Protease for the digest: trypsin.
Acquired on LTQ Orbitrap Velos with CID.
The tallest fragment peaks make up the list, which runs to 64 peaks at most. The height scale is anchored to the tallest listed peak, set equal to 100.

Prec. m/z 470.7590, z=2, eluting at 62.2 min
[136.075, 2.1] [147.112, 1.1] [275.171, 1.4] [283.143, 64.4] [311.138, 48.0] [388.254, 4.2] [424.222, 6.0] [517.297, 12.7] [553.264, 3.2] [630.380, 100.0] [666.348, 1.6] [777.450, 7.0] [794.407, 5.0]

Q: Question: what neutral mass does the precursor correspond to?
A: Neutral mass: 939.503 Da; formula: (m/z − 1.00728) × 2.

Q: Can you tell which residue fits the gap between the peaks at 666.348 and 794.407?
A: A difference of 128.059 is observed; it matches glutamine (Q), residue mass 128.059.

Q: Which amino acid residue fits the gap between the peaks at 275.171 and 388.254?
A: A residue mass of 113.084, that of leucine or isoleucine (L/I), matches the observed gap of 113.083.

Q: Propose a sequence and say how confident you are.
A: {"YFLEIQK": "confident"}

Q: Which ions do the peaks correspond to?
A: 147.11: y1+, 275.17: y2+, 388.25: y3+, 517.30: y4+, 630.38: y5+, 777.45: y6+, 311.14: b2+, 424.22: b3+, 553.26: b4+, 666.35: b5+, 794.41: b6+, 283.14: a2+, 136.08: Y immonium

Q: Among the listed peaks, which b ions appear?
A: b2, b3, b4, b5 and b6.

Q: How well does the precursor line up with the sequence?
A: Calculated m/z: 470.7606; error: -3.3 ppm.

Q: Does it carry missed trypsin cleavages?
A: No site was missed.

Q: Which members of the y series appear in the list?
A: y1, y2, y3, y4, y5 and y6.